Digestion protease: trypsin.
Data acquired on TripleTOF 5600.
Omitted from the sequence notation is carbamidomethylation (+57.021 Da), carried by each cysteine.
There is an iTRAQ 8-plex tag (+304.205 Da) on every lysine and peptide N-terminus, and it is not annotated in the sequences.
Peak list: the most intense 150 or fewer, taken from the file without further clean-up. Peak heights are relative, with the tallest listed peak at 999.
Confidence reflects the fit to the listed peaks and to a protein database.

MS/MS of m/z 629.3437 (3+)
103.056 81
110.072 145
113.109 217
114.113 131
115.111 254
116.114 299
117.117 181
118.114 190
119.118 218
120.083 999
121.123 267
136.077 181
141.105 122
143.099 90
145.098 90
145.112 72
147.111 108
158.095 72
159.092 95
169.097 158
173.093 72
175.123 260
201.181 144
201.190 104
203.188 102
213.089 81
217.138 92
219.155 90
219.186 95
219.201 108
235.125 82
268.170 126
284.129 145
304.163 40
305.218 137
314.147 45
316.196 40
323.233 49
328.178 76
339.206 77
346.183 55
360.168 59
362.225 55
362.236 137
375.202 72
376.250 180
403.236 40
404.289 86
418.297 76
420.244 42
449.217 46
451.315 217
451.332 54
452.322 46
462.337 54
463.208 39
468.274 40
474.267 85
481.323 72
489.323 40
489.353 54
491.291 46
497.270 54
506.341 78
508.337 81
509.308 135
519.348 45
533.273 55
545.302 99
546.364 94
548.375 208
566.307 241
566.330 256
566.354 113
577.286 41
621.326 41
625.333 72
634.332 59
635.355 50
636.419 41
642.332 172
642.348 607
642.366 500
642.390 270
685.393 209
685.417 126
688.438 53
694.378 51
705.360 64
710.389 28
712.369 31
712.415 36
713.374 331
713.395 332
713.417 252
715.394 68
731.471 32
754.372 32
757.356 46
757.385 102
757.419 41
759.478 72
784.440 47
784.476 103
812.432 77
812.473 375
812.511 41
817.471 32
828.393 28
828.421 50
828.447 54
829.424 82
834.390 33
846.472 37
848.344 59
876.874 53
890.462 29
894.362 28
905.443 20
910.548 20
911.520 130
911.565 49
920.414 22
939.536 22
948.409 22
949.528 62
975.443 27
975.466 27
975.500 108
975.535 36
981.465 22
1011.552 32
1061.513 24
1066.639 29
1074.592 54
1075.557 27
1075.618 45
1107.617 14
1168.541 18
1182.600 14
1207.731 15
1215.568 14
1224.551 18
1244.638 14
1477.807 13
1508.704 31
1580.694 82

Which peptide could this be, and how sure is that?
GFGFVVFADPAVAER (firm, 99%)

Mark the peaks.
tag reporter at 113.109, tag reporter at 114.113, tag reporter at 115.111, tag reporter at 116.114, tag reporter at 117.117, tag reporter at 118.114, tag reporter at 119.118, y1-NH3 at 158.095, y1 at 175.123, y2 at 304.163, internal-PAVA at 339.206, b1 at 362.236, y3 at 375.202, internal-GFVV at 403.236, y4 at 474.267, b2-H2O at 491.291, b2 at 509.308, y5 at 545.302, b3 at 566.330, y6-NH3 at 625.333, y6 at 642.366, b4 at 713.395, y14-NH3 2+ at 754.372, y7 at 757.385, b5 at 812.473, y8 at 828.421, b6 at 911.520, y9 at 975.500